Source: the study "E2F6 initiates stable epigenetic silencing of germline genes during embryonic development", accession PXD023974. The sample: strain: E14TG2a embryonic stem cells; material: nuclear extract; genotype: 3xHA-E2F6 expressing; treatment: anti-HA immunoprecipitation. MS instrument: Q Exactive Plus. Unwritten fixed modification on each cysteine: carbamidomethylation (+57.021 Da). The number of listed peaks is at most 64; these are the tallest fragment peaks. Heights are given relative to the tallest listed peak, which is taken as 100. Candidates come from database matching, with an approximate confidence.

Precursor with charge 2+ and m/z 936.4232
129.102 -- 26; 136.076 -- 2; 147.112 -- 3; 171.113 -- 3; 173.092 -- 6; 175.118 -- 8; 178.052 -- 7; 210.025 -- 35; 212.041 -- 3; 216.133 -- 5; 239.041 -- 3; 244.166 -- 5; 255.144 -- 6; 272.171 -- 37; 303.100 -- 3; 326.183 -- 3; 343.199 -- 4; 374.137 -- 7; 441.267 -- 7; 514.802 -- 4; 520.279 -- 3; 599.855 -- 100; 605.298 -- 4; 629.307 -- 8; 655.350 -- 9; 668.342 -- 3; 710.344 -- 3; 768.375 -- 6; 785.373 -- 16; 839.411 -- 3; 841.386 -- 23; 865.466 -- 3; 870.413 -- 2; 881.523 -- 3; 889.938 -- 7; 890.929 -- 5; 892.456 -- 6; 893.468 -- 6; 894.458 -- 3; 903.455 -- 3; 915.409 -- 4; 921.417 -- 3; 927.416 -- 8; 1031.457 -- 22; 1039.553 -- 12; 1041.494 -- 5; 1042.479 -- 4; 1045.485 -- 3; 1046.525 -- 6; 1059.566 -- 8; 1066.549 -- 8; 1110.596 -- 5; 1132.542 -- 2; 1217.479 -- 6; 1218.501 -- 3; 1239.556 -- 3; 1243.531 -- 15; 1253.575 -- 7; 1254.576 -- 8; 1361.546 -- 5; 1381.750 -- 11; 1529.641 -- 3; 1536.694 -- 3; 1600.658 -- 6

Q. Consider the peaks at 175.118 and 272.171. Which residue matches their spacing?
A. The spacing of 97.053 matches proline (P), whose residue mass is 97.053.

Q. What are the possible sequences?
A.
  (+42.01)-MEAVRPDSCESGPAAPR (firm)

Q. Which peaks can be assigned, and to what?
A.
y2 272.171
b7 841.386
y10 1031.457
y15++ 785.373
y12 1243.531
y7 655.350
prec-H2O++ 927.416
y1 175.118
b5 629.307
b3 374.137
b10 1217.479
y2-NH3 255.144
b15 1600.658
b12 1361.546
b14 1529.641
b2 303.100
y3-NH3 326.183
b10 iso1 1218.501

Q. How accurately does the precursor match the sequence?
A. Theoretical m/z = 936.4224, thus error = +0.9 ppm.

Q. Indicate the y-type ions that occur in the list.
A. y1, y2, y7, y10, y12 and y15.

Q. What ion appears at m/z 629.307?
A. The peak at m/z 629.307 is b5: the first 5 residues (MEAVR), charge 1+.

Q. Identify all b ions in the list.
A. b2, b3, b5, b7, b10, b12, b14 and b15.